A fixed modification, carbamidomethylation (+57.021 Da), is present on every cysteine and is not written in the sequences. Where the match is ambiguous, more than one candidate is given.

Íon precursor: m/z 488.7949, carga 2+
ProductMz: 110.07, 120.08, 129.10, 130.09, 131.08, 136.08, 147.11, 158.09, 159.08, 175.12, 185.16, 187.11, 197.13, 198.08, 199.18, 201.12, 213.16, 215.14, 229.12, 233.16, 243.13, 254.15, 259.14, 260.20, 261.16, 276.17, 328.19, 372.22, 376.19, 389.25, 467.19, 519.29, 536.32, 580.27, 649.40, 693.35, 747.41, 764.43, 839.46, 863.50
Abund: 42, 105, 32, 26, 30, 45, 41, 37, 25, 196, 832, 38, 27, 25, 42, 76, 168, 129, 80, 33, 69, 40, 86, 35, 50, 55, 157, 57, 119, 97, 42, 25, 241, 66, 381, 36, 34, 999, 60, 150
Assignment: LVDLFLTR
Estimated probability: 99%
Alternatives: none found
Modified residues: none
Order not shown by the fragments: none
Labelled peaks: 175.12 is y1, 276.17 is y2, 389.25 is y3, 536.32 is y4, 649.40 is y5, 764.43 is y6, 863.50 is y7, 213.16 is b2, 328.19 is b3, 158.09 is y1-NH3, 259.14 is y2-NH3, 372.22 is y3-NH3, 519.29 is y4-NH3, 747.41 is y6-NH3, 185.16 is a2, 197.13 is internal LT-H2O, 201.12 is internal DL-CO, 215.14 is internal LT, 229.12 is internal DL, 233.16 is internal LF-CO, 261.16 is internal LF, 376.19 is internal DLF, 120.08 is immonium F

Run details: Species listed for the study: Spodoptera frugiperda and Trichoplusia ni. The sample: strain: Sf21; material: cells; extract: tryptic peptides, high pH reversed-phase prefractionated; method: MaxQuant Andromeda peak list, HCD FTMS. Digest: trypsin. Multiply charged fragments may be listed at their singly charged m/z, since the data were charge-deconvoluted.